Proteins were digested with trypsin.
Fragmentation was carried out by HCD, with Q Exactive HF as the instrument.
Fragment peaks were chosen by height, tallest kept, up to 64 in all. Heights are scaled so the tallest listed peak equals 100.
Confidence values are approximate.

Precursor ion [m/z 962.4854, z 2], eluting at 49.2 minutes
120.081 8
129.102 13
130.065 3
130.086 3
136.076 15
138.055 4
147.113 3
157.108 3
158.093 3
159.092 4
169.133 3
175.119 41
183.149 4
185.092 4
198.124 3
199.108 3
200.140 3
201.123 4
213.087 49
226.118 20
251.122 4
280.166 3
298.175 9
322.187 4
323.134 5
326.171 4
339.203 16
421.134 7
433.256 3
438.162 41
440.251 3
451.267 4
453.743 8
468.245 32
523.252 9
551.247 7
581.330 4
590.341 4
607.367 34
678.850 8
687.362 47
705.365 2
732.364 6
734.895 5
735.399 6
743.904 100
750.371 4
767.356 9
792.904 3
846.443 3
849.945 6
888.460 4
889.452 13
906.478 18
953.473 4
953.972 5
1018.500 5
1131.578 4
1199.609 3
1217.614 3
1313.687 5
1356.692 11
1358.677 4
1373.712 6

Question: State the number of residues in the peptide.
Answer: 16 residues in total.

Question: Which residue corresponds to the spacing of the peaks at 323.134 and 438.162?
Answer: With a residue mass of 115.027, aspartate (D) matches the gap of 115.028.

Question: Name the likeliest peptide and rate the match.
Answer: (pyro)-QNPDIPQLEPSDYLRR
How sure: 99%

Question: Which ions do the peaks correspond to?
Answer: 743.904 (y12++), 213.087 (int PD), 687.362 (y11++), 438.162 (b4+), 175.119 (y1+), 607.367 (y4+), 468.245 (int PQLE), 226.118 (int PQ), 906.478 (y7+), 339.203 (int IPQ), 136.076 (imm(Y)), 1356.692 (y11-NH3+), 523.252 (a5+), 678.850 (y11-NH3++), 421.134 (b4-NH3+), 551.247 (b5+), 849.945 (y14++), 1373.712 (y11+), 732.364 (int PSDYLR), 735.399 (y12-H2O++ isotope), 953.972 (prec-NH3++), 734.895 (y12-H2O++), 323.134 (b3+), 888.460 (y7-H2O+), 326.171 (int PDI), 590.341 (y4-NH3+), 953.473 (prec-H2O++), 185.092 (int PS), 1131.578 (y9-NH3+), 198.124 (int PQ-CO), 433.256 (int YLR), 158.093 (y1-NH3+), 157.108 (y1-H2O+), 792.904 (y13-NH3++), 705.365 (y5-NH3+)

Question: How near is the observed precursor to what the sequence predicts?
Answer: Theoretical m/z = 962.4816, thus error = +4.0 ppm.

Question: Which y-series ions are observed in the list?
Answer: y1, y4, y7, y11, y12 and y14.